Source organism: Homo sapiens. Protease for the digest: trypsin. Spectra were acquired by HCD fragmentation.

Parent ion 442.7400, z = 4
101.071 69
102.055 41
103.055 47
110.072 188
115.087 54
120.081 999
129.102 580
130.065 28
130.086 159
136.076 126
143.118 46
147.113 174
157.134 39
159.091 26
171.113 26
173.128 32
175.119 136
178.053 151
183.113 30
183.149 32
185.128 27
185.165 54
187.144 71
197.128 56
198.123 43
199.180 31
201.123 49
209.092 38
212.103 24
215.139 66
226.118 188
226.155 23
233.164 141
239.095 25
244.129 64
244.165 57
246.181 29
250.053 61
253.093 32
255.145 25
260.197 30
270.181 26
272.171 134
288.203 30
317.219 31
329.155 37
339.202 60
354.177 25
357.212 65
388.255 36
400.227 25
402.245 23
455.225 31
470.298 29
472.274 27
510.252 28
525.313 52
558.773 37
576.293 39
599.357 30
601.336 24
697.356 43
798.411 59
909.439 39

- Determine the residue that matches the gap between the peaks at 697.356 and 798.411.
  The gap equals 101.055 and corresponds to threonine (T), which has a residue mass of 101.048.

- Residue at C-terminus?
  Lysine [K].

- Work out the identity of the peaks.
  120.081	immonium F
129.102	y1-H2O
226.118	internal PQ
110.072	immonium H
147.113	y1
130.086	y1-NH3
233.164	a2
101.071	immonium Q
357.212	internal LDK
244.129	b4-NH3^2
339.202	internal LPQ
798.411	y8
525.313	y5
143.118	internal GI-CO
198.123	internal PQ-CO
697.356	y7
576.293	y11^2
909.439	y9-NH3
388.255	y4
253.093	internal DH
317.219	y3
455.225	y9-NH3^2
260.197	y2
599.357	b5-H2O
470.298	internal LDKL
171.113	internal GI
354.177	internal PQQ

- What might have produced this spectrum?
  {"FLDKLPQQTGDHAGIK": 0.99}

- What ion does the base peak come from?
  m/z 120.081, ion immonium F, the immonium ion of phenylalanine.

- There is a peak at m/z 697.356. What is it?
  That peak, m/z 697.356, is y7: the last 7 residues (GDHAGIK), charge 1+.

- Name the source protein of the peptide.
  Stimulator of interferon genes protein (STING1, Q86WV6), residues 221 to 236.

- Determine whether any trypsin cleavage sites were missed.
  1 in total, after K4.